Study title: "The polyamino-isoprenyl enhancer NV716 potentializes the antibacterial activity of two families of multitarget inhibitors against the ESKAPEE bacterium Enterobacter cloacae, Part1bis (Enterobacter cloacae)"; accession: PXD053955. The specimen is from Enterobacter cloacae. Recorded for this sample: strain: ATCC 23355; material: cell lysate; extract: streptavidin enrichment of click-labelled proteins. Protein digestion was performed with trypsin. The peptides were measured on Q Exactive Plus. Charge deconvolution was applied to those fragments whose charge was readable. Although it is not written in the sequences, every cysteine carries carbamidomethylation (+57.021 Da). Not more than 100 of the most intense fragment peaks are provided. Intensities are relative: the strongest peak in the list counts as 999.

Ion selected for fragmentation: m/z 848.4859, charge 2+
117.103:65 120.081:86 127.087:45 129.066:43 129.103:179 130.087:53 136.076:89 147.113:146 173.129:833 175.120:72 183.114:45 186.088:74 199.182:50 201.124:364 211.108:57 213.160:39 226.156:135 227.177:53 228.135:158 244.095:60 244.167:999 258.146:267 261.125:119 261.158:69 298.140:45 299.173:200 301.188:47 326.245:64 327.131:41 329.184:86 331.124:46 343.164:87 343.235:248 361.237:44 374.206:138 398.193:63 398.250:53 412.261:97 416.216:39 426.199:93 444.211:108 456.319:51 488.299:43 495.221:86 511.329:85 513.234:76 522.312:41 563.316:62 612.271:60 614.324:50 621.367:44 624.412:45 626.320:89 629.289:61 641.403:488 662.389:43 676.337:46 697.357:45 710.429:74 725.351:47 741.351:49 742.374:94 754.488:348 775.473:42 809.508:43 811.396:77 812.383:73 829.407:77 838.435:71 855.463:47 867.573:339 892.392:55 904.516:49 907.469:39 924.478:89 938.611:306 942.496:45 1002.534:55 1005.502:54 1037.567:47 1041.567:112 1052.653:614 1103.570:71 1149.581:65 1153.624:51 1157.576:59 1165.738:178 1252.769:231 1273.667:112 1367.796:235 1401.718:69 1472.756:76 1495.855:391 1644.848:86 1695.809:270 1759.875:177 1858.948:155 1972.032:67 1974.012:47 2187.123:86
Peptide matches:
- TVGADSLNALIGQIVPK (firm, 99%)
Error: +0.3 ppm | Share of listed intensity explained: 67% | Bond coverage: 14 of 16 | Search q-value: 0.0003 | Protein: Glycine dehydrogenase (decarboxylating) (gcvP, A0A2T4XXP2)
Peaks accounted for: y2 244.17, a2 173.13, y10 1052.65, y6 641.40, y15 1495.86, b2 201.12, y7 754.49, y8 867.57, y9 938.61, b3 258.15, y3 343.24, y13 1367.80, y12 1252.77, int LNA 299.17, y1-18 129.10, y11 1165.74, int LN 228.14, y1 147.11, y2-18 226.16, b5 444.21, b5-18 426.20, b7-18 626.32, b10-18 924.48, int VGAD 343.16, b4 329.18, b9-18 811.40, b9 829.41, b6-18 513.23, int NA 186.09, b9-17 812.38, int GAD 244.10, int LI 227.18, y1-17 130.09, y4 456.32, int LI-28 199.18, b8-17 741.35, a4 301.19, b11-18 1037.57, int GADS 331.12, b10 942.50, b2-18 183.11, int GA 129.07, a5 416.22, int IV 213.16